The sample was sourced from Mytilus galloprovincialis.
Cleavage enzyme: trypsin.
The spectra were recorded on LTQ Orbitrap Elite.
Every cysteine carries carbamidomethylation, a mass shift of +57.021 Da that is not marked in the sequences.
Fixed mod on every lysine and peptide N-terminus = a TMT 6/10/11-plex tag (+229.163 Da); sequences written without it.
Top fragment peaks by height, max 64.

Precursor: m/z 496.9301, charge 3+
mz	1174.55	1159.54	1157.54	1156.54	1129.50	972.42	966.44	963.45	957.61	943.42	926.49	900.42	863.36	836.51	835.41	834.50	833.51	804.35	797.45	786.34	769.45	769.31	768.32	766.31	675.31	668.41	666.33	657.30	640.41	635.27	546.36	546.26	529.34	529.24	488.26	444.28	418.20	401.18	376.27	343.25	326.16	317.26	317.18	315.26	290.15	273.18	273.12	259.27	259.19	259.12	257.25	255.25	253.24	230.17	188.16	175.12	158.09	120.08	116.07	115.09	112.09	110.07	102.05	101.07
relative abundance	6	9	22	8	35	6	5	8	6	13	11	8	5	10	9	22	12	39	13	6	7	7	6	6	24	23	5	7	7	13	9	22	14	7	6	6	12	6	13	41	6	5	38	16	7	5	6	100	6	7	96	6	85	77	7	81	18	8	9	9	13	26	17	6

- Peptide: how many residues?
  A total of 9 residues.

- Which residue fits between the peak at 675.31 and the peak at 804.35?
  The distance between the peaks is 129.04, which fits the residue mass of glutamate (E), 129.04.

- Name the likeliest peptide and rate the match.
  IWREEQQDR
Probability: 99%

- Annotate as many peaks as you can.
  101.07 is Q immonium, 102.05 is E immonium, 112.09 is R-NH3 immonium, 158.09 is y1-NH3, 175.12 is y1, 230.17 is cleaved tag, 273.12 is y2-NH3, 290.15 is y2, 315.26 is a1, 343.25 is b1, 401.18 is y3-NH3, 418.20 is y3, 529.24 is y4-NH3, 529.34 is b2, 546.26 is y4, 657.30 is y5-H2O, 668.41 is b3-NH3, 675.31 is y5, 786.34 is y6-H2O, 797.45 is b4-NH3, 804.35 is y6, 926.49 is b5-NH3, 943.42 is y7-NH3, 1129.50 is y8-NH3

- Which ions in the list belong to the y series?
  y1, y2, y3, y4, y5 and y6.

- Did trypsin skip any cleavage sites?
  The missed-cleavage count is 1, with no cut after R3.